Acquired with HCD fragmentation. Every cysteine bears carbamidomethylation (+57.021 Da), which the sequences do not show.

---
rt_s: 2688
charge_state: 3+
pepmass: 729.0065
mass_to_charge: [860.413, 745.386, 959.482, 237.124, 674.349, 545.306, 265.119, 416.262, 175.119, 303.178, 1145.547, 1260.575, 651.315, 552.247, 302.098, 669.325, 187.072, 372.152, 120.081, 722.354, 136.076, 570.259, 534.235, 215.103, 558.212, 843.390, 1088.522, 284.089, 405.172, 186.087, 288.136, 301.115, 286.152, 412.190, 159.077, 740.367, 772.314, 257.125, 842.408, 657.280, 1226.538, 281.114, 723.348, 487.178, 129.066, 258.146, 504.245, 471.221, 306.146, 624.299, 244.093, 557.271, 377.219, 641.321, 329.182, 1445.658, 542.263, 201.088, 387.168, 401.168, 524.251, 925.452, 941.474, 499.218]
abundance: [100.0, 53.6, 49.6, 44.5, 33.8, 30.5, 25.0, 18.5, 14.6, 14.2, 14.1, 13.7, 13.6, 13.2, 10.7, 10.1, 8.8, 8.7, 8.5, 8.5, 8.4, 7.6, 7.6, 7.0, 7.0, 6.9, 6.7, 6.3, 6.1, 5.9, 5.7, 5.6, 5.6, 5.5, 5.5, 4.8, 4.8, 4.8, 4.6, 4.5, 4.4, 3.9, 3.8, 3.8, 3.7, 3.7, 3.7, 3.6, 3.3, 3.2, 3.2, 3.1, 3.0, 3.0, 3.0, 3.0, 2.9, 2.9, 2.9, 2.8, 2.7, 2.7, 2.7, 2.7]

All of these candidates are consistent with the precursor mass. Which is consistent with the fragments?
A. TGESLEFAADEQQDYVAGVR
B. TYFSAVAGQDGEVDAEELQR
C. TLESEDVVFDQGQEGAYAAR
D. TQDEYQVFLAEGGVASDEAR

TYFSAVAGQDGEVDAEELQR, listed as B. A count of matched b and y ions gives 2 for A, 20 for B, 1 for C and 1 for D.

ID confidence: 99%
Marked peaks: [(120.081, "F immonium"), (129.066, "int AG"), (136.076, "Y immonium"), (159.077, "int SA"), (175.119, "y1"), (186.087, "int GQ"), (187.072, "int GE"), (201.088, "int AE"), (215.103, "int VD"), (237.124, "a2"), (244.093, "int QD"), (257.125, "int AGQ"), (258.146, "int SAV"), (265.119, "b2"), (284.089, "int DGE-H2O"), (286.152, "y2-NH3"), (288.136, "int FSA-H2O"), (301.115, "int GQD"), (302.098, "int DGE"), (303.178, "y2"), (306.146, "int FSA"), (329.182, "int SAVA"), (372.152, "int AGQD"), (401.168, "int DGEV"), (412.190, "b3"), (416.262, "y3"), (499.218, "b4"), (542.263, "a5"), (545.306, "y4"), (552.247, "b5-H2O"), (570.259, "b5"), (651.315, "b6-H2O"), (669.325, "b6"), (674.349, "y5"), (722.354, "b7-H2O"), (740.367, "b7"), (745.386, "y6"), (842.408, "y7-H2O"), (843.390, "y7-NH3"), (860.413, "y7"), (925.452, "b9"), (941.474, "y8-H2O"), (959.482, "y8"), (1088.522, "y9"), (1145.547, "y10"), (1226.538, "b12"), (1260.575, "y11"), (1445.658, "y13")]